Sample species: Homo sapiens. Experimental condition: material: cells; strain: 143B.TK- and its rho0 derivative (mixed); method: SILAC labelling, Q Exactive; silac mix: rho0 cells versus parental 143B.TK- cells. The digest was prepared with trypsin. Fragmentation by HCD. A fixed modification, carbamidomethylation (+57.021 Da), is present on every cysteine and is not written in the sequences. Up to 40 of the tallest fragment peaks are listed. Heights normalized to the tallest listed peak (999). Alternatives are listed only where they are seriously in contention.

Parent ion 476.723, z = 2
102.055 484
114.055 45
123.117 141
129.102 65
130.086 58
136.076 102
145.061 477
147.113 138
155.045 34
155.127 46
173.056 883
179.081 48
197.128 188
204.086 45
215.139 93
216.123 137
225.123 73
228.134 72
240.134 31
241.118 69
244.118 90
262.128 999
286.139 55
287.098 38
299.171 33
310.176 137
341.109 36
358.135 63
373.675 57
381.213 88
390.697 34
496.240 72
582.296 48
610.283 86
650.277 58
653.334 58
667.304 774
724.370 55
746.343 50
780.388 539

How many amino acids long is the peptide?
Residues: 8.

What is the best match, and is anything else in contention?
1. (carb)-ELGNDAYK (99%)

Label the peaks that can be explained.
[(173.06, "b1"), (667.30, "y6"), (780.39, "y7"), (102.06, "immonium E"), (145.06, "a1"), (147.11, "y1"), (310.18, "y2"), (136.08, "immonium Y"), (381.21, "y3"), (610.28, "y5"), (496.24, "y4"), (129.10, "y1-H2O"), (358.14, "int GNDA"), (130.09, "y1-NH3"), (650.28, "y6-NH3"), (286.14, "b2"), (287.10, "int GND"), (390.70, "y7++")]

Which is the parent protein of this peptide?
Stress-induced-phosphoprotein 1 (STIP1, P31948), residues 230 to 237.